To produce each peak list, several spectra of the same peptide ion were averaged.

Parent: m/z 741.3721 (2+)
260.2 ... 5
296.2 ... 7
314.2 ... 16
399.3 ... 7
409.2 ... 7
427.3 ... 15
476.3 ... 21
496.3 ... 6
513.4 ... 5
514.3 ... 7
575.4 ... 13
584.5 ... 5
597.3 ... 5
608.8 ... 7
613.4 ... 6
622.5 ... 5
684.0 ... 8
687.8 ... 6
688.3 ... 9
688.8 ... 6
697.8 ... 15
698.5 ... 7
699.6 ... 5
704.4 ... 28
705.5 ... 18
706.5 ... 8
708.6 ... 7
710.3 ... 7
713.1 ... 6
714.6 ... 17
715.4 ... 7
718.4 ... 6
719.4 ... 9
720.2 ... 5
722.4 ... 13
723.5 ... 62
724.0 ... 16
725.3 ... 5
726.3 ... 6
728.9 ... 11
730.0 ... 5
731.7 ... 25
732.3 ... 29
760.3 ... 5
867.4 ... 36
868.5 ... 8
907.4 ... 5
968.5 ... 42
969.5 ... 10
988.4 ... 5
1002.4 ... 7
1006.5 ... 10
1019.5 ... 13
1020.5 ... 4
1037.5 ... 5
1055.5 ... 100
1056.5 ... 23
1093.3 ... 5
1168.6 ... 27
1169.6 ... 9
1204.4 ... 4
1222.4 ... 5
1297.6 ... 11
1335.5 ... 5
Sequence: SPELSTYEVSELK 0.99
Bonds covered: 11 of 12
Protein: Probable proline dehydrogenase, mitochondrial (SPCC70.03c, O74524)
Identified fragments:
m/z 260.2: y(2)+
m/z 296.2: b(3)-H2O+
m/z 314.2: b(3)+
m/z 399.3: a(4)+
m/z 409.2: b(4)-H2O+
m/z 427.3: b(4)+
m/z 476.3: y(4)+
m/z 496.3: b(5)-H2O+
m/z 514.3: b(5)+
m/z 575.4: y(5)+
m/z 597.3: b(6)-H2O+
m/z 697.8: y(12)++
m/z 704.4: y(6)+
m/z 732.3: precursor-H2O++
m/z 760.3: b(7)-H2O+
m/z 867.4: y(7)+
m/z 868.5: y(7)+ isotope
m/z 907.4: b(8)+
m/z 968.5: y(8)+
m/z 969.5: y(8)+ isotope
m/z 988.4: b(9)-H2O+
m/z 1006.5: b(9)+
m/z 1037.5: y(9)-H2O+
m/z 1055.5: y(9)+
m/z 1056.5: y(9)+ isotope
m/z 1168.6: y(10)+
m/z 1169.6: y(10)+ isotope
m/z 1297.6: y(11)+
m/z 1335.5: b(12)+

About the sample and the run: Sample from Schizosaccharomyces pombe. MS2 fragmentation method: CID. Fragment m/z values are accurate only to about 0.5.